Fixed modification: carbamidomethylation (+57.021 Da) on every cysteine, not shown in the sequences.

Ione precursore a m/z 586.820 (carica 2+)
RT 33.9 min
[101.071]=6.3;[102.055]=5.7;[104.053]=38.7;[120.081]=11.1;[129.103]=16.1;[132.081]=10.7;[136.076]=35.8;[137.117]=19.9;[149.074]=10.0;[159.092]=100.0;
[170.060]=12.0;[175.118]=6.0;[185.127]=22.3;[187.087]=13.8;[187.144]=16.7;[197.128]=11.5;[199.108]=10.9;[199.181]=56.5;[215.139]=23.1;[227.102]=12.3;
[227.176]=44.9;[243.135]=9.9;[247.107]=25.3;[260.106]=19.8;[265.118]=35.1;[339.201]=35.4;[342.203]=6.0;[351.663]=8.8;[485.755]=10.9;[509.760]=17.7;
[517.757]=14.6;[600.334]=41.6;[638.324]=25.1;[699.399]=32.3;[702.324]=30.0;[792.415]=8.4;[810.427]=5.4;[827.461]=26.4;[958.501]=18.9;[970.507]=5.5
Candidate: LTMQVSSLQR[+10.0083]
How sure: 99%
Other contenders: n/a
Modified residues: a heavy SILAC label on R10 | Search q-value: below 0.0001 | Protein match: Protein DEK (DEK, P35659) | Taxon: Homo sapiens | Observed mass: 1171.625 Da | Order not fixed by the main ion series: L1-T2, S6-Q9
Fragment annotation: 101.071: immonium Q; 104.053: immonium M; 185.127: y1; 187.144: a2; 197.128: b2-H2O; 215.139: b2; 600.334: y5; 699.399: y6; 810.427: y7-NH3; 827.461: y7; 958.501: y8; 970.507: b9-H2O

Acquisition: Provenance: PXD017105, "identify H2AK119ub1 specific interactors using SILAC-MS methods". The origin of the sample is Homo sapiens. For digestion, trypsin was used. Mass spectrometer Q Exactive, fragmentation HCD.